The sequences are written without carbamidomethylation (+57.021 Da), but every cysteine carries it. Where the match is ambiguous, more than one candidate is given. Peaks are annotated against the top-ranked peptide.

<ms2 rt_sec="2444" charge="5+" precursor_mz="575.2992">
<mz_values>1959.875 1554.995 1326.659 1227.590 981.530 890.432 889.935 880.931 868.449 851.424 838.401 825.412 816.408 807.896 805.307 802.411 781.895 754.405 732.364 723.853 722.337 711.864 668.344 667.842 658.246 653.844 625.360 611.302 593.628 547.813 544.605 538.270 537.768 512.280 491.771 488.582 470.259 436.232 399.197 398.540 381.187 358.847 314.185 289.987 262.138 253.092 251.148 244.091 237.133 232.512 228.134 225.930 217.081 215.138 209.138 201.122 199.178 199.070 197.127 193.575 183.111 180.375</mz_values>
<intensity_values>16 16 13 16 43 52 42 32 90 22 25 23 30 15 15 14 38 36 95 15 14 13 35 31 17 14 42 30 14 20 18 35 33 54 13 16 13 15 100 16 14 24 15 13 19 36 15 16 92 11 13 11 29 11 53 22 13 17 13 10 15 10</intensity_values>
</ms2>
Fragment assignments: int. SE-H2O at 199.070, a2 at 209.138, int. SE at 217.081, int. LN at 228.134, b2 at 237.133, int. NE at 244.091, int. IH at 251.148, int. HD at 253.092, y2 at 262.138, b9^3 at 358.847, y3-H2O at 381.187, y3 at 399.197, int. EIIN at 470.259, b12^3 at 488.582, y4 at 512.280, b9^2 at 537.768, b9^2 iso1 at 538.270, y9^2 at 547.813, b15^3 at 593.628, b10^2 at 611.302, y5 at 625.360, b11^2 at 667.842, b11^2 iso1 at 668.344, b12-NH3^2 at 723.853, b12^2 at 732.364, y6 at 754.405, b13^2 at 781.895, b14-H2O^2 at 816.408, b14^2 at 825.412, y7-NH3 at 851.424, y7 at 868.449, b15-H2O^2 at 880.931, b15^2 at 889.935, b15^2 iso1 at 890.432, y8 at 981.530
Likeliest peptide: HVSEEKLNHFIEVSEIINELIHDK
Probability correct: 0.99
Lower-ranked matches: none
PTMs: none; Explained intensity: 76%; Bond coverage: 15 of 23; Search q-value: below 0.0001; Precursor neutral mass: 2871.460 Da; Stretches of unproven order: H1-V2, S3-H9, D23-K24

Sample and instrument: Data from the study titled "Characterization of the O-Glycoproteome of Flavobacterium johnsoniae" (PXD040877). Organism(s): Flavobacterium johnsoniae UW101. Recorded for this sample: strain: UW101; material: soluble fraction; extract: SDS-PAGE gel bands, trypsin digest. Protease: trypsin. Note that the instrument was Orbitrap Fusion Lumos.